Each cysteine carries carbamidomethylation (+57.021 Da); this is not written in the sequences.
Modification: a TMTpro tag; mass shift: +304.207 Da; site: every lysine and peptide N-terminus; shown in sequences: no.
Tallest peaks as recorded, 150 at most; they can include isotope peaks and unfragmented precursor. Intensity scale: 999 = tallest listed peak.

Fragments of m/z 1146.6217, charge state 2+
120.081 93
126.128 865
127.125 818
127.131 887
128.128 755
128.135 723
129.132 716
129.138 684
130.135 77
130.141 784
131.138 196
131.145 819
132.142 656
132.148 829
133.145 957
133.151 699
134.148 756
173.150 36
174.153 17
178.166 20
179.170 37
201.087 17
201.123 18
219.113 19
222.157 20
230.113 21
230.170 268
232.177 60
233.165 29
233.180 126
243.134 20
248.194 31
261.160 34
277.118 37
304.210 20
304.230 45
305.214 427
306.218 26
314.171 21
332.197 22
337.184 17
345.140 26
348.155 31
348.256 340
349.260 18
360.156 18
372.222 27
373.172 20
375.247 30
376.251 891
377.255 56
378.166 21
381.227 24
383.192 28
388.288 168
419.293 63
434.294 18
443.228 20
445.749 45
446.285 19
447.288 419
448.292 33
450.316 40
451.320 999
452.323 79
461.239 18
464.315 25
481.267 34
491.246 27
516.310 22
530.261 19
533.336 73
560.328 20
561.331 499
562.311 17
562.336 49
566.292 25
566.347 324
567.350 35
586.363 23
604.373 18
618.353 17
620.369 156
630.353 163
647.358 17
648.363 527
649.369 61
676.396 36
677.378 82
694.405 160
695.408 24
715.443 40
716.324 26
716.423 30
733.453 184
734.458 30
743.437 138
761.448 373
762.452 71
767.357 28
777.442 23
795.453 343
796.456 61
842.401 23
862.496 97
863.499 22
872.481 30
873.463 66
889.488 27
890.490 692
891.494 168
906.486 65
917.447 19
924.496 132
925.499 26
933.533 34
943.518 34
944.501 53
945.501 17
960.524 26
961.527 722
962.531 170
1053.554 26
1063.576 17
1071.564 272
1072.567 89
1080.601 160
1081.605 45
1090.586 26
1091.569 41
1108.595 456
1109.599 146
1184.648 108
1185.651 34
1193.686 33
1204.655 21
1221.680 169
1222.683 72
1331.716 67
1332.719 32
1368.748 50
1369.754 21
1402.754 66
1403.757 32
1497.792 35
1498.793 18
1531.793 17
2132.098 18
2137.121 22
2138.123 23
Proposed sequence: AANSLEAFIFETQDK - very high
Calculated monoisotopic mass: 2291.2295 Da
Error: -0.3 ppm
Share of listed intensity explained: 93%
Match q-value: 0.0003
Precursor neutral mass: 2291.229 Da
Order not shown by the fragments: none
Assignments:
- 451.320: y1
- 133.145: tag reporter
- 376.251: b1
- 127.131: tag reporter
- 126.128: tag reporter
- 132.148: tag reporter
- 131.145: tag reporter
- 127.125: tag reporter
- 130.141: tag reporter
- 134.148: tag reporter
- 128.128: tag reporter
- 128.135: tag reporter
- 961.527: b7
- 129.132: tag reporter
- 133.151: tag reporter
- 890.490: b6
- 129.138: tag reporter
- 132.142: tag reporter
- 648.363: b4
- 561.331: b3
- 1108.595: b8
- 305.214: cleaved tag
- 447.288: b2
- 761.448: b5
- 795.453: y4
- 348.256: a1
- 566.347: y2
- 1071.564: y6
- 131.138: tag reporter
- 733.453: a5
- 962.531: b7 isotope
- 1221.680: b9
- 891.494: b6 isotope
- 630.353: b4-H2O
- 694.405: y3
- 1080.601: a8
- 620.369: a4
- 1109.599: b8 isotope
- 743.437: b5-H2O
- 924.496: y5
- 1184.648: y7
- 862.496: a6
- 120.081: immonium F
- 1072.567: y6 isotope
- 677.378: y3-NH3
- 452.323: y1 isotope
- 130.135: tag reporter
- 533.336: a3
- 1222.683: b9 isotope
- 762.452: b5 isotope
- 1331.716: y8
- 1402.754: y9
- 873.463: b6-NH3
- 906.486: y5-H2O
- 419.293: a2
- 649.369: b4 isotope
- 796.456: y4 isotope
- 377.255: b1 isotope
- 944.501: b7-NH3
- 1368.748: b10
- 562.336: b3 isotope
- 1081.605: a8 isotope
- 1091.569: b8-NH3
- 277.118: internal-FE
- 676.396: y3-H2O
- 567.350: y2 isotope
- 1497.792: b11
- 261.160: internal-FI
- 1185.651: y7 isotope
- 933.533: a7
- 943.518: b7-H2O
- 1193.686: a9
- 448.292: b2 isotope
- 1403.757: y9 isotope
- 1332.719: y8 isotope
- 348.155: internal-EAF
- 872.481: b6-H2O
- 734.458: a5 isotope
- 233.165: internal-FI-CO
- 491.246: internal-IFET
- 1090.586: b8-H2O
- 925.499: y5 isotope
- 306.218: cleaved tag isotope
- 1053.554: y6-H2O
- 345.140: internal-TQD
- 695.408: y3 isotope
- 777.442: y4-H2O
- 863.499: a6 isotope
- 332.197: internal-AFI
- 1204.655: b9-NH3
- 1369.754: b10 isotope
- 378.166: internal-FET
- 314.171: internal-LEA
- 230.113: internal-TQ
- 243.134: internal-LE
- 219.113: internal-AF
- 461.239: internal-LEAF
- 349.260: a1 isotope
- 434.294: y1-NH3
- 360.156: internal-FET-H2O
- 1498.793: b11 isotope
- 201.123: internal-SL
- 1531.793: y10
- 201.087: internal-EA
- 945.501: b7-NH3 isotope

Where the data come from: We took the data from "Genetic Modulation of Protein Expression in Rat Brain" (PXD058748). Taxon: Rattus norvegicus. Recorded for this sample: material: whole brain. The protease here was trypsin. MS/MS on Orbitrap Fusion, fragmentation by HCD.